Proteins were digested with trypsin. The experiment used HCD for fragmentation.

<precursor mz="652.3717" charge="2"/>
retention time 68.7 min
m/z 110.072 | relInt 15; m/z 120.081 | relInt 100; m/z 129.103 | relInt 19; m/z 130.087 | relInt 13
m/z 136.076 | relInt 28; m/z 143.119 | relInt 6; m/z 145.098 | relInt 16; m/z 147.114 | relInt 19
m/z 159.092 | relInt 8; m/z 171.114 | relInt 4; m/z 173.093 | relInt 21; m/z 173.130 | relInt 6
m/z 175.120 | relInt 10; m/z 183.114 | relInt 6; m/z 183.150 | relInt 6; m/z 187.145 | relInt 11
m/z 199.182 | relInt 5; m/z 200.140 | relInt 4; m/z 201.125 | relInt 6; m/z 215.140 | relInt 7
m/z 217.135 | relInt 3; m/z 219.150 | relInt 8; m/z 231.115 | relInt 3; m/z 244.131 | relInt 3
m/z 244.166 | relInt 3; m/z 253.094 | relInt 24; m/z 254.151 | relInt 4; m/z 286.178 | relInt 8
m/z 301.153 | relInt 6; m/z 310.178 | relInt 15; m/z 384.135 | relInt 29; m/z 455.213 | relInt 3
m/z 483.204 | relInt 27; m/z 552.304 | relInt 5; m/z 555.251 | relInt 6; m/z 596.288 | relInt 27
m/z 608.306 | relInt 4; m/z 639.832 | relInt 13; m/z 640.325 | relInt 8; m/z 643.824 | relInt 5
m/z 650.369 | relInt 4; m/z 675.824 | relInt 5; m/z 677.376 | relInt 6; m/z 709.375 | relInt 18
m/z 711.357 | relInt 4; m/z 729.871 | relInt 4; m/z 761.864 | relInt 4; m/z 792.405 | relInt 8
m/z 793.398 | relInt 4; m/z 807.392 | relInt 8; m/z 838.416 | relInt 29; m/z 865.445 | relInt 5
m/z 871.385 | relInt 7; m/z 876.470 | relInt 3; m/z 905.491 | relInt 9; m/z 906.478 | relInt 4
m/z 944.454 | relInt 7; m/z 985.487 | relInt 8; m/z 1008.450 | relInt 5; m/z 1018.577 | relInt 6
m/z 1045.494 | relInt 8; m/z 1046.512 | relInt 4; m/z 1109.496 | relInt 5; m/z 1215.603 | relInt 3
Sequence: TALILDIFNQR (99%)
Mods: none
Elemental formula: C59H98N16O17
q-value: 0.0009
Stretches of unproven order: T1-A2, I7-Q10
What each peak is:
immonium F 120.08
a2 145.10
b2 173.09
y1 175.12
b3 286.18
y5 677.38
y6 792.41
y7 905.49
y8 1018.58